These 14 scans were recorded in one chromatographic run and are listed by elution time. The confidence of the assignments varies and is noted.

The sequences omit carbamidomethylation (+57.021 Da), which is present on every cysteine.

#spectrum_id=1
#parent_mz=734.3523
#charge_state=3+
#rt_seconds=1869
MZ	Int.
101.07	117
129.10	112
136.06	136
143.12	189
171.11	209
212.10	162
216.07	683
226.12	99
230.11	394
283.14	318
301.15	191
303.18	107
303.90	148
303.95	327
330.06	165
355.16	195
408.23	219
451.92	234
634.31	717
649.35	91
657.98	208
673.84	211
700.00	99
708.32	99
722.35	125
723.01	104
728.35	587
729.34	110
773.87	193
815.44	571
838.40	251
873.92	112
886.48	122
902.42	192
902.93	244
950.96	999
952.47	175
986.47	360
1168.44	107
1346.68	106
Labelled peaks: 303.18 -> y3 | 815.44 -> y8 | 408.23 -> y8^2 | 886.48 -> y9 | 1346.68 -> y14 | 673.84 -> y14^2 | 773.87 -> y16^2 | 838.40 -> y17^2 | 873.92 -> y18^2 | 902.42 -> y19^2 | 950.96 -> y20^2 | 634.31 -> y20^3 | 986.47 -> y21^2 | 230.11 -> b2 | 301.15 -> b3 | 212.10 -> b2-H2O | 283.14 -> b3-H2O | 101.07 -> a1 | 728.35 -> p-H2O^3 | 226.12 -> int(APG) | 355.16 -> int(PGAE) | 902.93 -> y19^2 iso1
Assignment: QTAPGAEAEGSTSQAPGKTEGAR
Confidence: high
Competing matches: -
Modified residues: none; Formula: C88H145N29O37; Protein's organism: Mus musculus; Neutral mass: 2200.035 Da; Stretches of unproven order: Q1-T2, A8-E9, G10-Q14, P16-E20, G21-R23

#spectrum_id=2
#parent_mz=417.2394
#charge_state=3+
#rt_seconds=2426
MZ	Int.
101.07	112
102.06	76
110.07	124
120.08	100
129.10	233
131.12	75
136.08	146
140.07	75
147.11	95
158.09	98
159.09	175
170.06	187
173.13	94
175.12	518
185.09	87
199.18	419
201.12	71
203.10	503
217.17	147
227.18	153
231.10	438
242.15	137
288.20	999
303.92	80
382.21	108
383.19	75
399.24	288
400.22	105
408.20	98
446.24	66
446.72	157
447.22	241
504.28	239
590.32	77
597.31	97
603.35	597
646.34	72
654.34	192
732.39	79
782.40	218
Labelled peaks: 175.12 -> y1 | 597.31 -> y5 | 654.34 -> y6 | 782.40 -> y7 | 227.18 -> b2 | 158.09 -> y1-NH3 | 383.19 -> y7-NH3^2 | 446.72 -> y8-H2O^2 | 447.22 -> y8-NH3^2 | 199.18 -> a2 | 101.07 -> imm(Q) | 110.07 -> imm(H)
Assignment: LLIQQGPSHTR
Confidence: very high
Competing matches: -
Modified residues: none; Formula: C54H92N18O16; Neutral mass: 1248.696 Da; Stretches of unproven order: I3-Q4, P7-T10

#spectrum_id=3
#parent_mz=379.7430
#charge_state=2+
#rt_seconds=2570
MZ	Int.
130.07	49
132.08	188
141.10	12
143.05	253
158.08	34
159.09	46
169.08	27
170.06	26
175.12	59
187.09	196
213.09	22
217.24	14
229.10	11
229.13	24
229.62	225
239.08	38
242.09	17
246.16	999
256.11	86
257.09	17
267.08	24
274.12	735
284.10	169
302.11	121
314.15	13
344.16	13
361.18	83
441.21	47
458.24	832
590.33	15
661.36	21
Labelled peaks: none
Assignment: KGIEALK
Confidence: low
Competing matches: -
Neutral mass: 757.471 Da

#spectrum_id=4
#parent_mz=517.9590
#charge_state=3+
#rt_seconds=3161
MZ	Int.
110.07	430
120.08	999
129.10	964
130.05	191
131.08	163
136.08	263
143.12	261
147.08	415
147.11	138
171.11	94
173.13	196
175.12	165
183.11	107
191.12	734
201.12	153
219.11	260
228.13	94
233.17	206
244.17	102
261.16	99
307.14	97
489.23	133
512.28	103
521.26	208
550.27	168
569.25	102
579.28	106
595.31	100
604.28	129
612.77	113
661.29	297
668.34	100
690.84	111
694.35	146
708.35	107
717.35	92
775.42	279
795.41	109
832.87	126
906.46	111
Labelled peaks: 175.12 -> y1 | 512.28 -> p-NH3^3 | 110.07 -> imm(H)
Assignment: KLETLSLNNNHLR
Confidence: low
Competing matches: -
Neutral mass: 1550.855 Da

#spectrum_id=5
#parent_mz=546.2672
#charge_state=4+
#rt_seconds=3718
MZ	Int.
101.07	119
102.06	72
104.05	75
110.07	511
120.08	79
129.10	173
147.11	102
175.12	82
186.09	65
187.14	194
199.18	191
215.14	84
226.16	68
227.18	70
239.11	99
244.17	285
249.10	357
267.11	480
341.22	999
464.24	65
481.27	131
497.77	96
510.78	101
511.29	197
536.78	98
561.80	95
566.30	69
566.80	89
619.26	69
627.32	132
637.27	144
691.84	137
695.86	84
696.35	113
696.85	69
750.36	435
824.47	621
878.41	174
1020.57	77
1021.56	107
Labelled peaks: 175.12 -> y1 | 497.77 -> y8^2 | 561.80 -> y9^2 | 627.32 -> y10^2 | 691.84 -> y11^2 | 878.41 -> y14^2 | 186.09 -> b2 | 101.07 -> imm(Q) | 102.06 -> imm(E) | 104.05 -> imm(M) | 110.07 -> imm(H)
Assignment: ANLQCNVEMQAINMHRPR
Confidence: high
Competing matches: -
Modified residues: only the fixed ones; Formula: C88H148N32O27S3; Neutral mass: 2181.040 Da; Stretches of unproven order: A1-N2, L3-Q4, C5-V7, A11-P17

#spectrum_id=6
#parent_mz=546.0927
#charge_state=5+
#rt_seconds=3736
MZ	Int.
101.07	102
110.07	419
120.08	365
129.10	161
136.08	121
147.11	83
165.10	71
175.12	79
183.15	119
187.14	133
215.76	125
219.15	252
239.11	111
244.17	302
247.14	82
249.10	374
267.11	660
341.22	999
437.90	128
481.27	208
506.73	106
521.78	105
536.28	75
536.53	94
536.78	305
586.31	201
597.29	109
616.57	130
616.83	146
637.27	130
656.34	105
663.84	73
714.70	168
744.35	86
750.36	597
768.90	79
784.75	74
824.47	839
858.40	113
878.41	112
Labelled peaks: 175.12 -> y1 | 663.84 -> y11^2 | 768.90 -> y13^2 | 714.70 -> y18^3 | 784.75 -> y20^3 | 247.14 -> b2 | 219.15 -> a2 | 101.07 -> imm(Q) | 110.07 -> imm(H) | 120.08 -> imm(F) | 136.08 -> imm(Y)
Assignment: VFQPLPHENKPLTLSSYQTNKER
Confidence: high
Competing matches: -
Modified residues: none; Formula: C122H192N34O37; Protein's organism: Mus musculus; Neutral mass: 2725.427 Da; Stretches of unproven order: V1-F2, P4-L5, P6-K10, P11-L12, T13-E22

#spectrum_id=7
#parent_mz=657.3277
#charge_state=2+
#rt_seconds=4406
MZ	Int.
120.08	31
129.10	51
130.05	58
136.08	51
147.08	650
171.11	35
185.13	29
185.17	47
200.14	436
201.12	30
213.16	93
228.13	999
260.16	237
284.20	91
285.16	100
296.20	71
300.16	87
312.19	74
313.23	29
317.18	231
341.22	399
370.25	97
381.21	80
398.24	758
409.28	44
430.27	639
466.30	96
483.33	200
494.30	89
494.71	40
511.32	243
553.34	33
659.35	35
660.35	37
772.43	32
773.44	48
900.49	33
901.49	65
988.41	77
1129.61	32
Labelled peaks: 988.41 -> y7 | 494.71 -> y7^2 | 213.16 -> b2 | 129.10 -> y1-H2O | 185.17 -> a2 | 136.08 -> imm(Y)
Assignment: VLIPCYEEYK
Confidence: low
Competing matches: -
Neutral mass: 1312.641 Da
Probable co-eluting peptide: LADIQIEQLNR, 2+, precursor 656.87. Ions: 185.13 -> b2 | 300.16 -> b3 | 659.35 -> y5 | 772.43 -> y6 | 900.49 -> y7

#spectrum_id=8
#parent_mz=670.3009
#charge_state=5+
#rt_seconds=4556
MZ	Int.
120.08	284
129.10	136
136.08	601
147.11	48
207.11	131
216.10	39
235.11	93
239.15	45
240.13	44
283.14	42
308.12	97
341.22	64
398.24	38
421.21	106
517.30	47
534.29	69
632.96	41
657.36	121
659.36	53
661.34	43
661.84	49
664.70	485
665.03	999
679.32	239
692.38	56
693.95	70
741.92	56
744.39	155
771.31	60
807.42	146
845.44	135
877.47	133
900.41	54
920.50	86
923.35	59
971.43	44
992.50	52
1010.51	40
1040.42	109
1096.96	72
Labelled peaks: 147.11 -> y1 | 341.22 -> y3 | 398.24 -> y4 | 657.36 -> y7 | 744.39 -> y8 | 845.44 -> y9 | 992.50 -> y10 | 235.11 -> b2 | 1040.42 -> b18^2 | 693.95 -> b18^3 | 1096.96 -> b19^2 | 129.10 -> y1-H2O | 661.34 -> y13-H2O^2 | 661.84 -> y13-NH3^2 | 207.11 -> a2 | 120.08 -> imm(F) | 136.08 -> imm(Y)
Assignment: YASDSHTCVDTKHDEMMAIYFTSGTTGPPK
Confidence: high
Competing matches: -
Modified residues: only the fixed ones; Formula: C143H215N37O50S3; Protein's organism: Mus musculus; Neutral mass: 3346.468 Da; Stretches of unproven order: Y1-A2, S3-A18, G24-T26
Probable co-eluting peptide: SGYLLKPEFMR, 2+, precursor 670.86. Ions: 308.12 -> b3 | 421.21 -> b4 | 534.29 -> b5 | 679.32 -> y5 | 807.42 -> y6 | 920.50 -> y7

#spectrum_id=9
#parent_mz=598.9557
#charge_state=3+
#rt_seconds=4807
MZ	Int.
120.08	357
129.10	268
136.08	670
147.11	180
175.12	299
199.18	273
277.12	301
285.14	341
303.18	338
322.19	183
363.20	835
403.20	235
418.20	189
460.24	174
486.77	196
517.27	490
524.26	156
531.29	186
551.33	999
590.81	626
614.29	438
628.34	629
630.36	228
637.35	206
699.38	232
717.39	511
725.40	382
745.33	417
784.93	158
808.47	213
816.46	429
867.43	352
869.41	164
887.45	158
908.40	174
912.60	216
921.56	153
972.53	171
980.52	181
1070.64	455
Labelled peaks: 175.12 -> y1 | 322.19 -> y2 | 614.29 -> y4 | 745.33 -> y5 | 908.40 -> y6 | 699.38 -> b7 | 887.45 -> b9 | 120.08 -> imm(F) | 136.08 -> imm(Y)
Assignment: SLRDAGVSTYMYEFR
Confidence: high
Competing matches: -
Modified residues: none; Formula: C79H119N21O25S; Neutral mass: 1793.845 Da; Stretches of unproven order: S1-V7, S8-T9, Y12-E13

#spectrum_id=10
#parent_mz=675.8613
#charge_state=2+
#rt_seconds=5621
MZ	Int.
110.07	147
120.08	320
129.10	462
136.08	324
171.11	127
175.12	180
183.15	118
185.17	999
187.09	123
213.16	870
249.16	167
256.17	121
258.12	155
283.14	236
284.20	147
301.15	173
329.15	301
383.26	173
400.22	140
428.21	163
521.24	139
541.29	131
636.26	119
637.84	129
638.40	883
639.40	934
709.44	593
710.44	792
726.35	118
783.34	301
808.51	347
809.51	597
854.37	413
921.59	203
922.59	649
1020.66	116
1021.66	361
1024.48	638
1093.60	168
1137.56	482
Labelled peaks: 521.24 -> y4 | 636.26 -> y5 | 783.34 -> y6 | 854.37 -> y7 | 1024.48 -> y9 | 1137.56 -> y10 | 213.16 -> b2 | 383.26 -> b4 | 129.10 -> y1-H2O | 185.17 -> a2 | 284.20 -> int(IIG) | 120.08 -> imm(F)
Assignment: VIIGLAFDCVDK as its M+1 isotope
Confidence: high
Competing matches: -
Modified residues: only the fixed ones; Formula: C61H100N14O18S; Neutral mass: 1349.708 Da (M+1 peak); Stretches of unproven order: V1-I2, C9-K12

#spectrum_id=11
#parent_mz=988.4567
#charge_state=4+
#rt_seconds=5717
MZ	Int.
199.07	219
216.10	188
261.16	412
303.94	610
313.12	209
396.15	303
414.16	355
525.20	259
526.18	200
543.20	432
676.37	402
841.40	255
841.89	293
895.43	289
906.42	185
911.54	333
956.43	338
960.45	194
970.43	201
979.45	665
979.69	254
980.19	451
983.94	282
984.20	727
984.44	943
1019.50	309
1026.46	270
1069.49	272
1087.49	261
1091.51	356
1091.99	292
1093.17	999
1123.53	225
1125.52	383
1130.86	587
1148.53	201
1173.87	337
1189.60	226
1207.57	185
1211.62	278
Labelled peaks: 261.16 -> y2 | 960.45 -> y7 | 1123.53 -> y8 | 841.40 -> y13^2 | 1091.51 -> y18^2 | 1026.46 -> y25^3 | 1069.49 -> y26^3 | 1093.17 -> y27^3 | 1130.86 -> y28^3 | 1173.87 -> y29^3 | 1207.57 -> y30^3 | 199.07 -> b2-H2O | 313.12 -> b3-H2O | 414.16 -> b4-H2O | 543.20 -> b5-H2O | 983.94 -> p-H2O^4 | 984.20 -> p-NH3^4 | 216.10 -> int(NT) | 984.44 -> p-NH3^4 iso1
Assignment: ESNTELAEDCEIKHLGQSLDCNANVYMRPWENK
Confidence: high
Competing matches: -
Modified residues: only the fixed ones; Formula: C165H256N48O59S3; Protein's organism: Mus musculus; Neutral mass: 3949.798 Da; Stretches of unproven order: E1-N3, D9-L15, G16-D20, C21-V25, M27-E31, N32-K33

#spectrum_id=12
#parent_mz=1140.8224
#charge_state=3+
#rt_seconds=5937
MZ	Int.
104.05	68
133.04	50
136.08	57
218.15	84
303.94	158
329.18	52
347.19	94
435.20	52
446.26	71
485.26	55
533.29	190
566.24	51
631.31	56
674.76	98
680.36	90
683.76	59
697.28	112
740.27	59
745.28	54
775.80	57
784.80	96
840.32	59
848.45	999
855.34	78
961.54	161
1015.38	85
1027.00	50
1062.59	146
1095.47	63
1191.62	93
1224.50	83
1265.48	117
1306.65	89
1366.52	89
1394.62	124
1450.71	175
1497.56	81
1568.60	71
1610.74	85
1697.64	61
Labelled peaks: 218.15 -> y2 | 347.19 -> y3 | 446.26 -> y4 | 533.29 -> y5 | 680.36 -> y6 | 848.45 -> y8 | 961.54 -> y9 | 1062.59 -> y10 | 1191.62 -> y11 | 1306.65 -> y12 | 1450.71 -> y14 | 1610.74 -> y15 | 435.20 -> b3 | 566.24 -> b4 | 697.28 -> b5 | 1015.38 -> b8 | 1265.48 -> b10 | 1366.52 -> b11 | 683.76 -> b11^2 | 1497.56 -> b12 | 1568.60 -> b13 | 784.80 -> b13^2 | 1697.64 -> b14 | 329.18 -> y3-H2O | 674.76 -> b11-H2O^2 | 775.80 -> b13-H2O^2 | 840.32 -> b14-H2O^2 | 631.31 -> int(PAFSVE) | 104.05 -> imm(M) | 133.04 -> imm(C(cam)) | 136.08 -> imm(Y)
Assignment: RYDMMGTCSYTMAELCGSDETLPAFSVEAK
Confidence: very high
Competing matches: -
Modified residues: only the fixed ones; Formula: C143H222N36O51S5; Protein's organism: Mus musculus; Neutral mass: 3419.445 Da; Stretches of unproven order: R1-D3, G6-C8, S9-Y10, G17-S18, P23-A24, A29-K30

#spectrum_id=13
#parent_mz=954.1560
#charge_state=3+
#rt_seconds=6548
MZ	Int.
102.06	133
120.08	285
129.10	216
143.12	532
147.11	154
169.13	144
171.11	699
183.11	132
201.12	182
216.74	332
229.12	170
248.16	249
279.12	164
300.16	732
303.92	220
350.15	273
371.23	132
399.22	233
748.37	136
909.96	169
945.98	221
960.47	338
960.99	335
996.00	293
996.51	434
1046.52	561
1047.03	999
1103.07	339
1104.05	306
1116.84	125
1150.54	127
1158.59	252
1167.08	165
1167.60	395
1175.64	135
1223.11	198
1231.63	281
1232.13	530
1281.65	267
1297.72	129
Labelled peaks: 147.11 -> y1 | 248.16 -> y2 | 748.37 -> y6 | 1175.64 -> y9 | 909.96 -> y14^2 | 996.00 -> y16^2 | 1046.52 -> y17^2 | 1103.07 -> y18^2 | 171.11 -> b2 | 300.16 -> b3 | 399.22 -> b4 | 129.10 -> y1-H2O | 1223.11 -> y20-NH3^2 | 143.12 -> a2 | 371.23 -> a4 | 201.12 -> int(EV-CO) | 229.12 -> int(EV) | 102.06 -> imm(E) | 996.51 -> y16^2 iso1 | 1047.03 -> y17^2 iso1
Assignment: GLEVEQLTATCQNLQWLKEELETK
Confidence: very high
Competing matches: -
Modified residues: only the fixed ones; Formula: C124H202N32O43S; Protein's organism: Mus musculus; Neutral mass: 2859.446 Da; Stretches of unproven order: G1-L2, E5-Q6, A9-T10, C11-Q15, W16-K18, E19-E22

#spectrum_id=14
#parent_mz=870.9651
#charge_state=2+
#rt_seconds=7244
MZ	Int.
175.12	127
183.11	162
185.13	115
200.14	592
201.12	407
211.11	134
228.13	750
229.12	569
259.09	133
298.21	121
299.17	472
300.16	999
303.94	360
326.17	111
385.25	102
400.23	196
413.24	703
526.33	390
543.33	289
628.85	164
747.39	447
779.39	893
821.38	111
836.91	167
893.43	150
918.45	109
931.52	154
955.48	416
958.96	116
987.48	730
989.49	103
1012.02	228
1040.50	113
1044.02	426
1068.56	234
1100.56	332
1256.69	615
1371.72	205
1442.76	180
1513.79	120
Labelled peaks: 931.52 -> y8 | 1256.69 -> y11 | 628.85 -> y11^2 | 1371.72 -> y12 | 1442.76 -> y13 | 1513.79 -> y14 | 228.13 -> b2 | 299.17 -> b3 | 211.11 -> b2-NH3 | 200.14 -> a2 | 326.17 -> int(PDL)
Assignment: NLAADPDLAQVLEMLK
Confidence: high
Competing matches: -
Modified residues: none; Formula: C76H129N19O25S; Protein's organism: Mus musculus; Neutral mass: 1739.916 Da; Stretches of unproven order: N1-L2, P6-L8, A9-K16
Probable co-eluting peptide: DLAILLGMLDPVEKDANNM[Oxidation]PVTAR, 3+, precursor 871.45. Ions: 175.12 -> y1 | 229.12 -> b2 | 300.16 -> b3 | 413.24 -> b4 | 526.33 -> b5 | 543.33 -> y5 | 918.45 -> y8 | 989.49 -> y9

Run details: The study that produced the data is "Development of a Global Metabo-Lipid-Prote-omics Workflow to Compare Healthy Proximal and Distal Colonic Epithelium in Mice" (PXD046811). Derived from Mus musculus. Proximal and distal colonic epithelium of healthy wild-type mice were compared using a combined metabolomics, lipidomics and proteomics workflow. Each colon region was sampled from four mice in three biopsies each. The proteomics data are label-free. Experimental condition: genotype: wild type; health: healthy. For digestion, trypsin was used. Note that the data were acquired on Q Exactive HF-X with HCD fragmentation.